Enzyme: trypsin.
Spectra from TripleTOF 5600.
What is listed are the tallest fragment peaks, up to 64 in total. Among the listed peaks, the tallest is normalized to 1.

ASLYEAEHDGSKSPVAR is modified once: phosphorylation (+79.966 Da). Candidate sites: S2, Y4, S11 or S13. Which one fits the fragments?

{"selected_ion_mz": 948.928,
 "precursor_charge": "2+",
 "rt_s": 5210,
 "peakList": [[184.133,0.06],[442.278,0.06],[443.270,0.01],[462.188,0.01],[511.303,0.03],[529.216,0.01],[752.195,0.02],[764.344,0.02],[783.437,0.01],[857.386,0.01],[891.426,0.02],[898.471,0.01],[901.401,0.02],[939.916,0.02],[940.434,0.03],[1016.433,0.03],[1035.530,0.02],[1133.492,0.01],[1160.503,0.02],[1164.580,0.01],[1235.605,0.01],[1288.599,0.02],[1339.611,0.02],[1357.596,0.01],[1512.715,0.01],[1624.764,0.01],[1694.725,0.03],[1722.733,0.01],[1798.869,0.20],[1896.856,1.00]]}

The location is S13: ASLYEAEHDGSKS[+79.9663]PVAR. The ion evidence from b11+ at 1160.503 and b12+ at 1288.599 matches a modified S13 and not a modification on S11. b7+ at 764.344, b8+ at 901.401 and b9+ at 1016.433 can be explained by S13 but not by Y4. b7+ at 764.344, b8+ at 901.401 and b9+ at 1016.433 can be matched with the modification on S13, but not with it on S2.

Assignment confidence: 98%
Annotation:
442.28,y4+
1133.49,y10+
764.34,b7+
901.40,b8+
1016.43,b9+
1160.50,b11+
1288.60,b12+
1722.73,b16+
511.30,y5-H3PO4+
783.44,y8-H3PO4+
898.47,y9-H3PO4+
1035.53,y10-H3PO4+
1164.58,y11-H3PO4+
1235.61,y12-H3PO4+
1357.60,b13-H3PO4+
1624.76,b16-H3PO4+
939.92,precursor-H2O++
1896.86,precursor+